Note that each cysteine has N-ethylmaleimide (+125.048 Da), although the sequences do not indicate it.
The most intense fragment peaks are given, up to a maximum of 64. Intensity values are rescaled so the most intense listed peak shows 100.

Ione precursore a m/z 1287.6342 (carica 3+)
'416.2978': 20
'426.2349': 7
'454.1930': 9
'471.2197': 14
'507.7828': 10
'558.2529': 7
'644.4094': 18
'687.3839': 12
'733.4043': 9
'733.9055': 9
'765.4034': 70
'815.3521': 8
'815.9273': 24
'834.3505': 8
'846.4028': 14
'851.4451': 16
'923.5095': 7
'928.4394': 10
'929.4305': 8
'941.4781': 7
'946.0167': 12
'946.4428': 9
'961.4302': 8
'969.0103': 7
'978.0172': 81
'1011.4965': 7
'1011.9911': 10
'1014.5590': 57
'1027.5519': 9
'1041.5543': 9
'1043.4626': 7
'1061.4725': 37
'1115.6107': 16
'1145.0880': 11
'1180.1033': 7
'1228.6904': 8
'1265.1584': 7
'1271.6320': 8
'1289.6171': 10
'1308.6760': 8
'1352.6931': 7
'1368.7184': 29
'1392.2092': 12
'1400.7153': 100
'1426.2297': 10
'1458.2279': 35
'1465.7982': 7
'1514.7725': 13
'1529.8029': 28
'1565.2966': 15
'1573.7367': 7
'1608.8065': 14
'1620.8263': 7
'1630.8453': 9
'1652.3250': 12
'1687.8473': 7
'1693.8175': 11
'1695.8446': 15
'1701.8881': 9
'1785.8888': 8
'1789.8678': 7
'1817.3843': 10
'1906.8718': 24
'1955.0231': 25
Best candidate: NLGGESSSTLDPSSGLASM[Oxidation]VPGVATPGM[Oxidation]LTPTGDLDLRK
Confidence in the match: 99%
PTMs: oxidation on M19 and oxidation on M28
Monoisotopic mass: 3859.8819 Da
Matched intensity: 84%
Protein: Pre-mRNA-processing factor 6 (Prp6, Q9VVU6)
Position in protein: 194-232
Precursor neutral mass: 3859.881 Da
Order not fixed by the main ion series: N1-L2, G3-E5, P12-S13, G15-L16, S18-M19, P21-V23, P26-M28, P31-D34, L35-D36, L37-K39
Peak assignments: y3 at 416.2978 | y5 at 644.4094 | y9 at 1014.5590 | y9²⁺ at 507.7828 | y10 at 1115.6107 | y11 at 1228.6904 | y14 at 1529.8029 | y14²⁺ at 765.4034 | y15 at 1630.8453 | y15²⁺ at 815.9273 | y16 at 1701.8881 | y16²⁺ at 851.4451 | y19 at 1955.0231 | y19²⁺ at 978.0172 | y20²⁺ at 1027.5519 | y23²⁺ at 1180.1033 | y25²⁺ at 1265.1584 | y26²⁺ at 1308.6760 | y28²⁺ at 1400.7153 | y29²⁺ at 1458.2279 | y30²⁺ at 1514.7725 | y31²⁺ at 1565.2966 | y32²⁺ at 1608.8065 | y33²⁺ at 1652.3250 | y34²⁺ at 1695.8446 | y37²⁺ at 1817.3843 | b5 at 471.2197 | b6 at 558.2529 | b10 at 946.4428 | b11 at 1061.4725 | b17 at 1573.7367 | b20 at 1906.8718 | y14-CH4SO at 1465.7982 | y14-CH4SO²⁺ at 733.4043 | y19-CH4SO²⁺ at 946.0167 | y19-H2O²⁺ at 969.0103 | y28-CH4SO²⁺ at 1368.7184 | y28-NH3²⁺ at 1392.2092 | y29-CH4SO²⁺ at 1426.2297 | b5-NH3 at 454.1930 | b9-H2O at 815.3521 | b10-H2O at 928.4394 | b11-H2O at 1043.4626 | internal-PGVAT at 426.2349 | y14-CH4SO²⁺ iso1 at 733.9055

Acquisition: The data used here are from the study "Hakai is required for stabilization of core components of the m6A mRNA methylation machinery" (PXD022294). Sample from Drosophila melanogaster. Sample details: strain: S2R+; material: cells; genotype: control knockdown (lacZ dsRNA). Protein cleavage by trypsin. These are HCD spectra acquired on Q Exactive Plus.